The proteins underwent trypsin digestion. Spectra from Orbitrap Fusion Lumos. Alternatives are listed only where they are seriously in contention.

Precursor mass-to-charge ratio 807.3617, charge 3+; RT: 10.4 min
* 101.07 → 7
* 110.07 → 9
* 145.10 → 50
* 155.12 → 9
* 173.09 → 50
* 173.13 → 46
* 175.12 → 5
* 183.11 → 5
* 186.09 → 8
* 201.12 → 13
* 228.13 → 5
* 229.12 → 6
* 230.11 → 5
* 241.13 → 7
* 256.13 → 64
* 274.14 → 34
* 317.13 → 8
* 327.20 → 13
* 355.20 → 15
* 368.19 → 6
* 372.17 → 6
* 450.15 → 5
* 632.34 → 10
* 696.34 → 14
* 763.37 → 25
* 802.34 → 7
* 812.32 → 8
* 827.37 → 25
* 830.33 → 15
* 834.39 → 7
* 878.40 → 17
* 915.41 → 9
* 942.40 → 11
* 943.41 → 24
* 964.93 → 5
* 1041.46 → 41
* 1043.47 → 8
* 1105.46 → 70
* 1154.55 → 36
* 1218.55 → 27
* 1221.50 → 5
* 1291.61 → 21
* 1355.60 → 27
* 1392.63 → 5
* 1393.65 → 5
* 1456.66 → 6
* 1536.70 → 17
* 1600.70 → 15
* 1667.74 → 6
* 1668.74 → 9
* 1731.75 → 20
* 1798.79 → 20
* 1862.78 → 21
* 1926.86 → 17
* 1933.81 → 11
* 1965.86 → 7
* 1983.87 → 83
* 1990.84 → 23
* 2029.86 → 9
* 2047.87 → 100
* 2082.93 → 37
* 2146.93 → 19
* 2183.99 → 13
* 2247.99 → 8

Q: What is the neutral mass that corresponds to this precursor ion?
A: Computed: 2419.063 Da. Method: (m/z − 1.00728) × 3.

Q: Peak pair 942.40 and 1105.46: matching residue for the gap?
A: The gap is 163.06, which matches tyrosine (Y), residue mass 163.06.

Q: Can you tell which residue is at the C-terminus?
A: That is arginine (R).

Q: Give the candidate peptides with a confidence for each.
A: TATVGGAMMGSTHIYDMSTVM[Oxidation]SR (very likely)

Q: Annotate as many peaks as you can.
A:
110.07	imm H
145.10	a2
173.09	b2
173.13	internal TV-CO
175.12	y1
183.11	internal TV-H2O
186.09	internal GGA
201.12	internal TV
256.13	b3-H2O
274.14	b3
317.13	internal GGAM
355.20	b4-H2O
632.34	y6-CH4SO
696.34	y6
763.37	y7-CH4SO
827.37	y7
878.40	y8-CH4SO
942.40	y8
1041.46	y9-CH4SO
1105.46	y9
1154.55	y10-CH4SO
1218.55	y10
1291.61	y11-CH4SO
1355.60	y11
1456.66	y12
1536.70	y14-CH4SO
1600.70	y14
1667.74	y15-CH4SO
1668.74	y15-CH4SO isotope
1731.75	y15
1798.79	y16-CH4SO
1862.78	y16
1926.86	y18-CH4SO
1933.81	y17
1983.87	y19-CH4SO
1990.84	y18
2029.86	y19-H2O
2047.87	y19
2082.93	y20-CH4SO
2146.93	y20
2183.99	y21-CH4SO
2247.99	y21